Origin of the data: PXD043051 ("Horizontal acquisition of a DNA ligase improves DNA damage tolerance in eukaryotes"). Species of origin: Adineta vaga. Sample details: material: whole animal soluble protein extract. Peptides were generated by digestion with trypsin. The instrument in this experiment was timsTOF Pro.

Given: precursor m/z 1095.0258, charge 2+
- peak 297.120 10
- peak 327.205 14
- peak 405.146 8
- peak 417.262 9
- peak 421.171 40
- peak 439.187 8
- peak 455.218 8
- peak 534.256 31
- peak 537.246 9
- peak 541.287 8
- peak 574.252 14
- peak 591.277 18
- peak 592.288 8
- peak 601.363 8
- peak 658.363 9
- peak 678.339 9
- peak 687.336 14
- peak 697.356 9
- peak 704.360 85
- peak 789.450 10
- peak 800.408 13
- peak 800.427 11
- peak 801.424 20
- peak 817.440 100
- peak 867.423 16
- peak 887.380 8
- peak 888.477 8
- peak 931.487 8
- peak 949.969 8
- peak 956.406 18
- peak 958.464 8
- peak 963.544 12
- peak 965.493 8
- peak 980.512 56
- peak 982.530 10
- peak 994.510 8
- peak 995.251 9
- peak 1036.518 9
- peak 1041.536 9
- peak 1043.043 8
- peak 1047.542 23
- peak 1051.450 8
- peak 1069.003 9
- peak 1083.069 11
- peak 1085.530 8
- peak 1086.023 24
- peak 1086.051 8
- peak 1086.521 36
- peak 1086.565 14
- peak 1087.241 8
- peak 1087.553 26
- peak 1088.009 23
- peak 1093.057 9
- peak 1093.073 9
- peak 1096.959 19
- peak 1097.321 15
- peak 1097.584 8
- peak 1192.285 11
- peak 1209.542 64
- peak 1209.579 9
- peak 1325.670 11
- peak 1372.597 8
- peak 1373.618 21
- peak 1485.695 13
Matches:
  QYEIGLIYPGVC[+57.0215]TATDSSSK | 0.90
Modified residues: carbamidomethylation on C12; Elemental formula: C95H149N23O34S; Theoretical neutral mass: 2188.0358 Da; Precursor error: +0.6 ppm; Explained intensity: 51%; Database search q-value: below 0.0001; Residues whose order the peaks leave open: Q1-E3, P9-V11, C12-K20
Matched peaks:
421.171	b3
534.256	b4
574.252	b5-NH3
591.277	b5
687.336	b6-NH3
704.360	b6
789.450	a7
800.427	b7-NH3
817.440	b7
956.406	y9
980.512	b8
1086.023	precursor-H2O^2
1086.521	precursor-NH3^2
1209.542	y12
1372.597	y13
1485.695	y14